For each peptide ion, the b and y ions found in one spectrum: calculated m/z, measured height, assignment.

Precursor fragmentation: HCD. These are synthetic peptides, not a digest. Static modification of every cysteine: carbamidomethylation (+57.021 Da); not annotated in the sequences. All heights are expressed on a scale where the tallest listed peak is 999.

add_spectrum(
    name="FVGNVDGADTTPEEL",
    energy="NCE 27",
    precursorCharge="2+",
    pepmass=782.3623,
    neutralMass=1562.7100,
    x=[132.102, 247.144, 261.145, 390.187, 418.208, 487.240, 517.277, 588.288, 632.304, 760.362, 875.399, 1077.485, 1303.580],
    rel=[90, 60, 80, 30, 70, 999, 120, 90, 60, 80, 60, 170, 60],
    ion=["y1", "b2", "y2", "y3", "b4", "y4", "b5", "y5", "b6", "b8", "y8", "b11", "b13"]
)

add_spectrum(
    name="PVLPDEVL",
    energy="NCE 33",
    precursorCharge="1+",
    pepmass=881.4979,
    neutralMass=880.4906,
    x=[132.102, 197.128, 231.170, 310.213, 360.213, 407.265, 522.292, 572.293, 651.335, 685.377, 750.403],
    rel=[60, 959, 50, 410, 40, 50, 90, 999, 260, 320, 190],
    ion=["y1", "b2", "y2", "b3", "y3", "b4", "b5", "y5", "b6", "y6", "b7"]
)

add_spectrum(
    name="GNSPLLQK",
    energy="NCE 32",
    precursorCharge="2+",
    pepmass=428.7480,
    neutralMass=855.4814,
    x=[147.113, 172.072, 259.104, 275.171, 299.700, 343.216, 388.255, 501.340, 598.392, 685.424],
    rel=[340, 789, 180, 340, 470, 70, 609, 420, 999, 500],
    ion=["y1", "b2", "b3", "y2", "y5^2+", "y6^2+", "y3", "y4", "y5", "y6"]
)

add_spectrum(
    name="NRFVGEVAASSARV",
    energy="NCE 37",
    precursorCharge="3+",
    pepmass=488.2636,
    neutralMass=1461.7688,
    x=[118.086, 271.151, 274.187, 345.224, 352.180, 401.714, 418.220, 432.257, 517.288, 519.289, 574.310, 590.326, 661.363, 703.352, 760.431, 802.421, 873.458],
    rel=[10, 50, 20, 70, 20, 10, 40, 180, 100, 480, 180, 490, 370, 999, 30, 220, 90],
    ion=["y1", "b2", "y2", "y3", "b6^2+", "b7^2+", "b3", "y4", "b4", "y5", "b5", "y6", "y7", "b6", "y8", "b7", "b8"]
)

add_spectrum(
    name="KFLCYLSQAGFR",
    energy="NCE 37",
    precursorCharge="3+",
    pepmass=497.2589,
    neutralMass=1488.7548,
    x=[175.119, 276.171, 322.187, 379.209, 389.255, 450.246, 549.285, 578.305, 665.337, 712.349, 778.421, 825.433, 912.465],
    rel=[380, 50, 80, 599, 160, 919, 400, 380, 999, 420, 110, 80, 10],
    ion=["y1", "b2", "y2", "y3", "b3", "y4", "b4", "y5", "y6", "b5", "y7", "b6", "b7"]
)

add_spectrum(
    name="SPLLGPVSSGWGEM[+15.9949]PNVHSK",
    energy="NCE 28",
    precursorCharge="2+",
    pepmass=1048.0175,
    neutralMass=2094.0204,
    x=[185.092, 234.145, 298.176, 371.204, 411.260, 468.282, 470.272, 584.315, 664.403, 681.368, 751.435, 814.380, 828.403, 838.467, 842.891, 895.488, 899.433, 931.449, 955.975, 957.446, 974.965, 1004.501, 1014.467, 1081.568, 1200.547, 1257.568, 1267.632, 1344.600, 1414.667, 1431.632, 1627.753, 1684.775],
    rel=[170, 50, 999, 420, 559, 559, 40, 50, 230, 809, 140, 699, 200, 70, 969, 60, 819, 200, 260, 50, 150, 140, 410, 180, 160, 310, 70, 350, 130, 390, 310, 390],
    ion=["b2", "y2", "b3", "y3", "b4", "b5", "y4", "y5", "b7", "y6", "b8", "y15^2+", "y7", "b9", "y16^2+", "b10", "y17^2+", "b18^2+", "y18^2+", "y8", "b19^2+", "y19^2+", "y9", "b11", "y10", "y11", "b13", "y12", "b14", "y13", "y15", "y16"]
)

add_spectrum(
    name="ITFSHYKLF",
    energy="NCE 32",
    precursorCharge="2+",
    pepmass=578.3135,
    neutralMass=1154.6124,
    x=[166.086, 215.139, 279.170, 354.197, 397.713, 407.265, 439.232, 471.248, 495.774, 521.771, 570.329, 586.298, 707.388, 749.362, 794.420, 877.457, 941.488, 990.541, 1042.536],
    rel=[869, 999, 589, 240, 440, 410, 410, 679, 260, 929, 480, 260, 599, 450, 769, 989, 869, 170, 729],
    ion=["y1", "b2", "y2", "y5^2+", "y6^2+", "y3", "b7^2+", "y7^2+", "b8^2+", "y8^2+", "y4", "b5", "y5", "b6", "y6", "b7", "y7", "b8", "y8"]
)

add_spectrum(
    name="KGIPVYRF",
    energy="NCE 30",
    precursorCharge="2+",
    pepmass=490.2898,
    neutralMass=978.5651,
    x=[186.124, 299.208, 341.190, 397.732, 407.750, 485.251, 584.319, 681.372, 794.456, 851.477],
    rel=[70, 270, 80, 10, 20, 20, 30, 999, 50, 280],
    ion=["b2", "b3", "y5^2+", "y6^2+", "b7^2+", "y3", "y4", "y5", "y6", "y7"]
)

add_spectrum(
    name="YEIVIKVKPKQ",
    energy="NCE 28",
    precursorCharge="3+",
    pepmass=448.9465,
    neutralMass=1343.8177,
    x=[147.076, 293.113, 300.197, 364.245, 372.224, 406.197, 420.787, 470.321, 500.319, 505.266, 526.863, 591.384, 599.388, 599.882, 727.482, 840.567],
    rel=[70, 320, 20, 50, 70, 30, 130, 210, 30, 30, 999, 410, 60, 20, 50, 50],
    ion=["y1", "b2", "y5^2+", "y6^2+", "y3", "b3", "y7^2+", "y8^2+", "y4", "b4", "y9^2+", "y10^2+", "y5", "b10^2+", "y6", "y7"]
)